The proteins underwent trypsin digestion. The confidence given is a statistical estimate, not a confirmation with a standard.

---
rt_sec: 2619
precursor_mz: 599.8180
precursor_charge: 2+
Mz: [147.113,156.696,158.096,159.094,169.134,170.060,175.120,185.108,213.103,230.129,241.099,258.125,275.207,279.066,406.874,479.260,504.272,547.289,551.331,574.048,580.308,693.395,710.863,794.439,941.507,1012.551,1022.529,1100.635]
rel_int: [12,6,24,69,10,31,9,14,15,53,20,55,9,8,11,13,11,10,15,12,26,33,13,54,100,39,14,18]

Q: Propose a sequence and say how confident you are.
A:
  WAFTLTNFAK (confidence 99%)

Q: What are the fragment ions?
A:
147.113  y(1)
159.094  imm(W)
230.129  a(2)
258.125  b(2)
479.260  y(4)
580.308  y(5)
693.395  y(6)
794.439  y(7)
941.507  y(8)
1012.551  y(9)

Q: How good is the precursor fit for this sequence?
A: Using the theoretical m/z of 599.8164, one obtains an error of +2.7 ppm.

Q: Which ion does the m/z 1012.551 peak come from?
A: m/z 1012.551 corresponds to y(9), i.e. the last 9 residues (AFTLTNFAK), charge 1+.

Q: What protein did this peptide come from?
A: Elongation factor 2 (LOS1, Q9ASR1), residues 218 to 227 (other genes whose proteins hold it: 5).